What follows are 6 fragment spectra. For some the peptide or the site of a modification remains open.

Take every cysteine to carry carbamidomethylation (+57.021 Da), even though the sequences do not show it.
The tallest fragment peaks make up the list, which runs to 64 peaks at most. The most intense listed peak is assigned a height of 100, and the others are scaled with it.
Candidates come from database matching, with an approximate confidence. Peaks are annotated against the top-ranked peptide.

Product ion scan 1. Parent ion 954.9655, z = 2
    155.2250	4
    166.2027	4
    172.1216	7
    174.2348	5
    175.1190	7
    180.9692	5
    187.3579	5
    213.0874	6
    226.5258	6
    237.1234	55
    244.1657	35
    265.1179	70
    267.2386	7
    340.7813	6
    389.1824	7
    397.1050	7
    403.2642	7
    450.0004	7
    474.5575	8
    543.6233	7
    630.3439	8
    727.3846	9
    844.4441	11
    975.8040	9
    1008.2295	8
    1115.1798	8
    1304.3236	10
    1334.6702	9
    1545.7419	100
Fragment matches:
244.1657  y2
630.3439  y6
844.4441  y8
1545.7419  y15
265.1179  b2
237.1234  a2
213.0874  internal PD
Putative IDs:
1. TYVPDGFGDIVDALSDPK (90%)
Elemental formula: C86H129N19O30
Calculated mass: 1907.9153 Da
Protein's organism: Mus musculus

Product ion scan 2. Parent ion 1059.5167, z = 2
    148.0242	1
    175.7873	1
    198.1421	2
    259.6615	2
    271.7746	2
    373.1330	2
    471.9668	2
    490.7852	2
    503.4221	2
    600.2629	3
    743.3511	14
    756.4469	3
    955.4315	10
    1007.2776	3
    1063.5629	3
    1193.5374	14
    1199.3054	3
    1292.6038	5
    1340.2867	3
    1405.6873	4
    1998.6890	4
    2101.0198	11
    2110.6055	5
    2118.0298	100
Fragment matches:
743.3511  y6
955.4315  y8
1193.5374  y10
1292.6038  y11
1405.6873  y12
373.1330  b3
600.2629  b5
2118.0298  parent
Putative IDs:
1. DEQNLLLVHTPDMPENPR (90%)
Elemental formula: C90H144N26O31S
Calculated mass: 2117.0212 Da

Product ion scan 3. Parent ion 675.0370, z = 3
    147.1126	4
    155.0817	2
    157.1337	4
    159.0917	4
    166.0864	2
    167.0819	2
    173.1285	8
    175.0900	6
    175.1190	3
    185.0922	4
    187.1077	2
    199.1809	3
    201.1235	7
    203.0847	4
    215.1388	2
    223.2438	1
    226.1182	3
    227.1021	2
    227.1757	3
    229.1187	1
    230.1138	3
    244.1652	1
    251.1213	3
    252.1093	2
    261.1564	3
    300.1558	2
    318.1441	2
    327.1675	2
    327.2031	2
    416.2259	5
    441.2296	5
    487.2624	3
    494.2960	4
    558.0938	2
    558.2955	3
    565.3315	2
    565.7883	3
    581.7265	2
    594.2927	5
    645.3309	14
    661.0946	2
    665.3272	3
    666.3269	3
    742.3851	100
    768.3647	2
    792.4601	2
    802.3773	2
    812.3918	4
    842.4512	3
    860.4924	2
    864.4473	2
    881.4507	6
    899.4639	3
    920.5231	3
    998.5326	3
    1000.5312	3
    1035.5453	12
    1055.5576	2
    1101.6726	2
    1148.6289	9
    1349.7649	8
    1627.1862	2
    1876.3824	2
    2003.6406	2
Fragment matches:
175.1190  y1
416.2259  y4
487.2624  y5
558.2955  y6
645.3309  y7
742.3851  y8
157.1337  a2
155.0817  internal PG
167.0819  internal PS-H2O
185.0922  internal PS
187.1077  internal SV
215.1388  internal TL
226.1182  internal APG
230.1138  internal SAA
327.1675  internal PSAA
159.0917  imm W
Putative IDs:
1. ALPGWSVASTLVVPSAAPGSR (90%)
Elemental formula: C91H147N25O27
Calculated mass: 2022.0898 Da
Protein's organism: Mus musculus

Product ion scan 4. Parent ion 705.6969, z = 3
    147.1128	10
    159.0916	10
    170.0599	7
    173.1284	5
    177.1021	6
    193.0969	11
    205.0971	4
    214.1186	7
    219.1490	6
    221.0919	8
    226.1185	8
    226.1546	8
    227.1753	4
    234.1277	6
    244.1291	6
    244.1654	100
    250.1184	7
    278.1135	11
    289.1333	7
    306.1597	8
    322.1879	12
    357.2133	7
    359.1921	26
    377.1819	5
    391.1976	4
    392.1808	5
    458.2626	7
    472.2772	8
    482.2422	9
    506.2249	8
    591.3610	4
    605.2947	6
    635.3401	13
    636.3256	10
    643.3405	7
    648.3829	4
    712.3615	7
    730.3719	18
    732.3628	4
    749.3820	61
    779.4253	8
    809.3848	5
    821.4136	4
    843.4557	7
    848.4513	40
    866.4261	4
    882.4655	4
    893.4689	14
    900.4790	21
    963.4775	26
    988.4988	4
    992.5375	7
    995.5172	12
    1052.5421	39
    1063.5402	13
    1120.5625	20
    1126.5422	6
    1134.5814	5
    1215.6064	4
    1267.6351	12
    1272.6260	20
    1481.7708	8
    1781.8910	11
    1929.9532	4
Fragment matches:
147.1128  y1
244.1654  y2
359.1921  y3
472.2772  y4
635.3401  y5
749.3820  y6
848.4513  y7
995.5172  y8
1052.5421  y9
1215.6064  y10
1272.6260  y11
244.1291  b2
357.2133  b3
458.2626  b4
643.3405  b6
730.3719  b7
843.4557  b8
900.4790  b9
1063.5402  b10
1120.5625  b11
1267.6351  b12
226.1546  y2-H2O
732.3628  y6-NH3
226.1185  b2-H2O
712.3615  b7-H2O
882.4655  b9-H2O
177.1021  internal GF-CO
193.0969  internal GY-CO
205.0971  internal GF
214.1186  internal VN
221.0919  internal GY
250.1184  internal NY-CO
278.1135  internal NY
377.1819  internal VNY
391.1976  internal NYI
392.1808  internal YID
506.2249  internal NYID
Putative IDs:
1. DKITGQSLGYGFVNYIDPK (99%)
Elemental formula: C97H147N23O30
Calculated mass: 2114.0684 Da

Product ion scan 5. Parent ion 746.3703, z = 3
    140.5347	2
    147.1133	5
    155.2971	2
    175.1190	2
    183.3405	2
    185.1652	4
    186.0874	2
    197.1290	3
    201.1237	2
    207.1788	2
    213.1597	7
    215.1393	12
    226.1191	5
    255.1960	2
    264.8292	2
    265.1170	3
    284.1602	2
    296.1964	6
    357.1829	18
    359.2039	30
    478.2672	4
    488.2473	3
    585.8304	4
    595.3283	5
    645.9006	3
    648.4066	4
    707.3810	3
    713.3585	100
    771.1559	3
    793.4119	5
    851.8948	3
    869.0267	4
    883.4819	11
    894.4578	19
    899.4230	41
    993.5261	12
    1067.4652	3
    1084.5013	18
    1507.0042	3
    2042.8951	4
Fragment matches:
175.1190  y1
359.2039  y3
488.2473  y4
357.1829  y6++
899.4230  y8
1084.5013  y10
213.1597  b2
883.4819  b8
185.1652  a2
186.0874  internal GQ
226.1191  internal PQ
Putative IDs:
1. VLLEEEGLAAGAGQGEPQEPSR (90%)
Elemental formula: C94H153N27O36
Calculated mass: 2236.0972 Da
Protein's organism: Mus musculus

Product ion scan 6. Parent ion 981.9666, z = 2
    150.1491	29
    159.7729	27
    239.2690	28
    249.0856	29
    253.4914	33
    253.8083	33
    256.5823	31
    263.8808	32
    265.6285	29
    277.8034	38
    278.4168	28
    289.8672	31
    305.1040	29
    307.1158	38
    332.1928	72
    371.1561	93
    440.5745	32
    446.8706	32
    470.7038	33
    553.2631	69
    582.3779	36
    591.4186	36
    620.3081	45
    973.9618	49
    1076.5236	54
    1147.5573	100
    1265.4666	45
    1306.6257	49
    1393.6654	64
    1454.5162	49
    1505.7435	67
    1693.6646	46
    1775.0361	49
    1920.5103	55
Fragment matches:
332.1928  y4
1076.5236  y12
1147.5573  y13
1505.7435  y17
371.1561  b4
553.2631  b6-H2O
Putative IDs:
1. SPADSLSSAAGASELSAEGAGK (60%)
2. another sequence or form (40%)

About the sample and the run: The sample under study is from Mus musculus. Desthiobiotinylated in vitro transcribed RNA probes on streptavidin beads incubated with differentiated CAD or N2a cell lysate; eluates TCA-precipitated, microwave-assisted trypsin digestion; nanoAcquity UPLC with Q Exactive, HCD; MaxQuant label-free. The proteins underwent trypsin digestion. Mass spectrometer: Q Exactive HF. Fragment peaks have been charge-reduced to 1+ wherever their charge could be determined.